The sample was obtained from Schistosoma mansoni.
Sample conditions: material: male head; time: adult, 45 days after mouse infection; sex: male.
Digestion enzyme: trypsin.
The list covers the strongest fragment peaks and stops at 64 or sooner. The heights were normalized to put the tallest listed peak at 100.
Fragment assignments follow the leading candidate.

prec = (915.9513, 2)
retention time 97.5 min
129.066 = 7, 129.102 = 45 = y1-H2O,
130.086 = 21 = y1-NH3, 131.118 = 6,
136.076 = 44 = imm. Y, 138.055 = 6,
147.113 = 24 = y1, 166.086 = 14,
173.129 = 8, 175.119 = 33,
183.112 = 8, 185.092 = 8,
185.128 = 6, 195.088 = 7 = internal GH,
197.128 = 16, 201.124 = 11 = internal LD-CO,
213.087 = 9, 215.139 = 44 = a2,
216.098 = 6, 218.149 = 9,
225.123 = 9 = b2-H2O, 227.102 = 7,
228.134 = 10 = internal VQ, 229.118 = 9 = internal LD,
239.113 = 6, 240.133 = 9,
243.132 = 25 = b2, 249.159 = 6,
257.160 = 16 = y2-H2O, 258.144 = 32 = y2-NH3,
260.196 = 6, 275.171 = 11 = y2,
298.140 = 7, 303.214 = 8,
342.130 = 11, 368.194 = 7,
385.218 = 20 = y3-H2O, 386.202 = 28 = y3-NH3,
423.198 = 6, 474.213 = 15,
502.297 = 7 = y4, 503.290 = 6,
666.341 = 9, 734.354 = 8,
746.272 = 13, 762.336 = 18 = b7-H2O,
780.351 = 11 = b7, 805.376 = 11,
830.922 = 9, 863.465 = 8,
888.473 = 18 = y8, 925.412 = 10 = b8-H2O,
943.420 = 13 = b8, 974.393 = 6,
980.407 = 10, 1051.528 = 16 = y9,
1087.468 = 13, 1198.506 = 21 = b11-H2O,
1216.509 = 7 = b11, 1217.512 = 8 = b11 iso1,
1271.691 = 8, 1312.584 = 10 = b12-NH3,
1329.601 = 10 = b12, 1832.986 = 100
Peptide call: ELLDN[Deamidated]GHYASDIVQQK
Assignment confidence: highly likely, 85%
Calculated mass: 1829.8796 Da
Mass error: +4.6 ppm
Explained intensity: 54%
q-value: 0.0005
Taxon: Schistosoma mansoni
Neutral mass: 1829.888 Da
Stretches of unproven order: E1-L2, L3-H7, A9-D11, V13-Q14